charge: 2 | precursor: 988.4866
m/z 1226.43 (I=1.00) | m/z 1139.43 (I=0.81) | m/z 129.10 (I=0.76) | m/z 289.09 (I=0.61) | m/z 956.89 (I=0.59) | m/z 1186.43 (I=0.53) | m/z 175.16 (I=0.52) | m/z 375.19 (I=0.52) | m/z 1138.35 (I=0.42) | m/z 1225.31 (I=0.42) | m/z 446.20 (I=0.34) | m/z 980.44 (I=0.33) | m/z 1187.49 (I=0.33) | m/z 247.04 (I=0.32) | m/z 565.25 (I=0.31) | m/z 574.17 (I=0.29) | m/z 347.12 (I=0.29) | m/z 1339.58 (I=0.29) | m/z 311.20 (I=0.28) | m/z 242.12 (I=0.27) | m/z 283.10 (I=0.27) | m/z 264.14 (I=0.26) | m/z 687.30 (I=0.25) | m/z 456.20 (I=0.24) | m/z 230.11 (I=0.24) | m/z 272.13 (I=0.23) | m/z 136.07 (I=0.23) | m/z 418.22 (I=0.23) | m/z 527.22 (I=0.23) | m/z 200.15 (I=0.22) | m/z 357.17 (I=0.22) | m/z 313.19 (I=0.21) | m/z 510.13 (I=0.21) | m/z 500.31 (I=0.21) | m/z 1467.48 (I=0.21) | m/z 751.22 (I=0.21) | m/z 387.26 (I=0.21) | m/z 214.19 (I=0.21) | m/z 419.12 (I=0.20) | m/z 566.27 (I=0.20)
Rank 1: KYM[+15.9949]AQISPFSLEFENR, probability 0.90
PTMs: oxidation on M3
Chemical formula: C89H134N22O27S
Calculated monoisotopic mass: 1974.9509 Da
Precursor mass error: +3.9 ppm
Bonds covered: 7 of 15
Organism: Salmonella phage
Identified fragments: y2+ = 289.09 | y1+ = 175.16 | y9+ = 1138.35 | y10+ = 1225.31 | prec-NH3++ = 980.44 | y4+ = 565.25 | a2+ = 264.14 | y2-NH3+ = 272.13 | Imm-Y = 136.07 | y3+ = 418.22 | b4+ = 510.13 | b6+ = 751.22

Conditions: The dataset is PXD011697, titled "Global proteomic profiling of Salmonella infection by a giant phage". In terms of species, the sample is from Salmonella phage SPN3US. Recorded for this sample: material: cells; medium: M9CA medium with glucose. The digesting enzyme was trypsin. The spectra were recorded on Orbitrap Fusion Lumos. Expect fragment mass errors of up to 0.5 m/z.